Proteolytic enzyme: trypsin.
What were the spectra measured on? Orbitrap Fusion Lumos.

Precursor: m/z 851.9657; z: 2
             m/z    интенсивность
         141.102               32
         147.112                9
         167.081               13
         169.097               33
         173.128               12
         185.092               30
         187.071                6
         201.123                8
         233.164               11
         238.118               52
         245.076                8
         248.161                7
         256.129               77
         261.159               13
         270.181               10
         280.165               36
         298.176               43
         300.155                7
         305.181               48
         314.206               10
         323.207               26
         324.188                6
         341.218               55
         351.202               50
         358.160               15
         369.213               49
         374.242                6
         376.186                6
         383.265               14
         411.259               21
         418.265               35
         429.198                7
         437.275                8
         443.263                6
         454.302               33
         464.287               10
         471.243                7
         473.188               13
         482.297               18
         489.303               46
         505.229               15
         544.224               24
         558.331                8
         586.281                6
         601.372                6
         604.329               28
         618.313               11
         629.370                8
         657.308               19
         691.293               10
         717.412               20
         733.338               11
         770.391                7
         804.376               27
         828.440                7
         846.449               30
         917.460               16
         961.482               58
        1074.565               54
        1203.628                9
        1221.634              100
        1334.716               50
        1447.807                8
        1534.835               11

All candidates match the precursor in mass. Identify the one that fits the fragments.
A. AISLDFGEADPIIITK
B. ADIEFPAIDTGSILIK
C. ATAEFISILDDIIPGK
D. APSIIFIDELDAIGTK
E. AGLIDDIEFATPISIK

APSIIFIDELDAIGTK, listed as D. Matched ions (b and y): 2 for A, 4 for B, 1 for C, 19 for D and 1 for E.

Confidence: confident
Identified fragments:
- 141.102: a2
- 147.112: y1
- 167.081: int PS-H2O
- 169.097: b2
- 173.128: int SI-CO
- 185.092: int PS
- 187.071: int DA
- 201.123: int SI
- 233.164: int IF-CO
- 238.118: b3-H2O
- 245.076: int DE
- 248.161: y2
- 256.129: b3
- 261.159: int IF
- 280.165: int PSI-H2O
- 298.176: int PSI
- 300.155: int LDA
- 305.181: y3
- 314.206: int SII
- 341.218: a4
- 351.202: b4-H2O
- 358.160: int IDE
- 369.213: b4
- 374.242: int IIF
- 376.186: int FID
- 411.259: int PSII
- 418.265: y4
- 429.198: int ELDA
- 454.302: a5
- 464.287: b5-H2O
- 471.243: int IDEL
- 473.188: int DELD
- 482.297: b5
- 489.303: y5
- 505.229: int FIDE
- 558.331: int PSIIF
- 601.372: a6
- 604.329: y6
- 629.370: b6
- 717.412: y7
- 828.440: y8-H2O
- 846.449: y8
- 961.482: y9
- 1074.565: y10
- 1203.628: y11-H2O
- 1221.634: y11
- 1334.716: y12
- 1447.807: y13
- 1534.835: y14